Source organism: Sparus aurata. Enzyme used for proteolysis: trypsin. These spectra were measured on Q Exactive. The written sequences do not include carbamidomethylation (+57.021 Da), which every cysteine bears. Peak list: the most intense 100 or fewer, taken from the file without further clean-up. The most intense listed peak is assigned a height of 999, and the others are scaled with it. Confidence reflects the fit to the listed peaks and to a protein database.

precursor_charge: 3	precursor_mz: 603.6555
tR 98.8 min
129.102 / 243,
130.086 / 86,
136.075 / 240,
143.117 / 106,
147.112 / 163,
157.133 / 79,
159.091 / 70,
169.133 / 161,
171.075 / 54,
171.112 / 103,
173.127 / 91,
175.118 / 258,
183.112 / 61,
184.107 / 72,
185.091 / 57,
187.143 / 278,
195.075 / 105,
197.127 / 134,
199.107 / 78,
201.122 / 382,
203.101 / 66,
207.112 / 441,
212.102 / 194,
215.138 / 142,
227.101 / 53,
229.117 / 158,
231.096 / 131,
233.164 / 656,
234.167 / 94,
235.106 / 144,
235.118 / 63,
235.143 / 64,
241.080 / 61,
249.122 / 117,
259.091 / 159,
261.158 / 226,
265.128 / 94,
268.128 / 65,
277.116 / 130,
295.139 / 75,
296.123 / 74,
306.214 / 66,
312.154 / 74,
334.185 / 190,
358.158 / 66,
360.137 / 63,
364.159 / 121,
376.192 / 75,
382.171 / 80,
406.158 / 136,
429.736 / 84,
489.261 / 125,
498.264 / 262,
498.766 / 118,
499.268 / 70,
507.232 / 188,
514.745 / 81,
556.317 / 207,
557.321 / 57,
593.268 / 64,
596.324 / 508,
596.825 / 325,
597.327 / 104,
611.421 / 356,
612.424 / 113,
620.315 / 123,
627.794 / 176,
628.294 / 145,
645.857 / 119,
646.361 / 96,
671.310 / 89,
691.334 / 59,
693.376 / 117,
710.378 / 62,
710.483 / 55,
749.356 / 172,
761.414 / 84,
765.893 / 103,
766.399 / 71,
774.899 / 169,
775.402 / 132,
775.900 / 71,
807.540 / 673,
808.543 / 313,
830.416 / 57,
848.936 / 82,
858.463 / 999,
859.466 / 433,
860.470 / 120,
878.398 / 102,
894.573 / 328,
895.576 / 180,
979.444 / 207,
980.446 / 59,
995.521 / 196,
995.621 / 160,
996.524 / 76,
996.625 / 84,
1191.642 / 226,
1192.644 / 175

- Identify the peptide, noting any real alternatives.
  LFEEVPVHPSAVISER
Estimated probability: 99%

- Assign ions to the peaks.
  175.118 is y(1), 761.414 is y(7), 858.463 is y(8), 429.736 is y(8)++, 995.521 is y(9), 498.264 is y(9)++, 1191.642 is y(11), 596.324 is y(11)++, 645.857 is y(12)++, 710.378 is y(13)++, 774.899 is y(14)++, 261.158 is b(2), 489.261 is y(9)-H2O++, 765.893 is y(14)-H2O++, 233.164 is a(2), 334.185 is internal-PVH, 358.158 is internal-EEV, 406.158 is internal-FEE, 234.167 is a(2) M+1, 498.766 is y(9)++ M+1, 499.268 is y(9)++ M+2, 596.825 is y(11)++ M+1, 597.327 is y(11)++ M+2, 646.361 is y(12)++ M+1, 766.399 is y(14)-H2O++ M+1, 775.402 is y(14)++ M+1, 775.900 is y(14)++ M+2, 859.466 is y(8) M+1, 860.470 is y(8) M+2, 996.524 is y(9) M+1, 1192.644 is y(11) M+1

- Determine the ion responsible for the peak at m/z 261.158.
  Peak m/z 261.158 -> b(2): the first 2 residues (LF), charge 1+.

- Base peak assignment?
  At m/z 858.463 the ion is y(8), which denotes the last 8 residues (PSAVISER), charge 1+.

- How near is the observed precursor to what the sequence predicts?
  Compared with the calculated m/z (603.6562), the error amounts to -1.2 ppm.

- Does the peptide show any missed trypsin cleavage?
  There are none.